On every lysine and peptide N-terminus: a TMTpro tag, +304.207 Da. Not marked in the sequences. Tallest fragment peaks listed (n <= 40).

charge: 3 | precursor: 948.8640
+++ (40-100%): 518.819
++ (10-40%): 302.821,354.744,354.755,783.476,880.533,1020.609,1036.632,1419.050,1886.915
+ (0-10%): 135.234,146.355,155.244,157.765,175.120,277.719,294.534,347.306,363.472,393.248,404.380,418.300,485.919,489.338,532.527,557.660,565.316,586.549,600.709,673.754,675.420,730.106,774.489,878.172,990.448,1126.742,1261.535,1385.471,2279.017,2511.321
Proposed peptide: LAWVGDVFTTTPTDPRPLTSPLR
Est. probability: 90%
Modifications: only the fixed ones
Chemical formula: C124[13C]7H207N31[15N]2O37
Monoisotopic mass: 2843.5506 Da
Precursor mass error: +6.9 ppm
Cleavages seen: 7 of 22
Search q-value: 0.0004
Protein: Protein PRRC2A (Prrc2a, Q7TSC1)
Protein positions: 789-811
Taxon: Mus musculus
Precursor neutral mass: 2843.570 Da
Residues the ladder does not order: G5-D14, P15-R16, P17-L22
What each peak is: 175.120 [y1]; 783.476 [y7]; 1036.632 [y9]; 518.819 [y9^2]; 418.300 [b1]; 489.338 [b2]; 675.420 [b3]; 774.489 [b4]

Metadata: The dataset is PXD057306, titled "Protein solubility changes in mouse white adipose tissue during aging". Sample source (organism): Mus musculus. Conditions of this sample: run type: fraction series; material: white adipose tissue; fraction: basic pH reverse phase fraction 12. The peptides come from proteins digested with trypsin. Peptides were fragmented with HCD and the spectra were recorded on Q Exactive HF.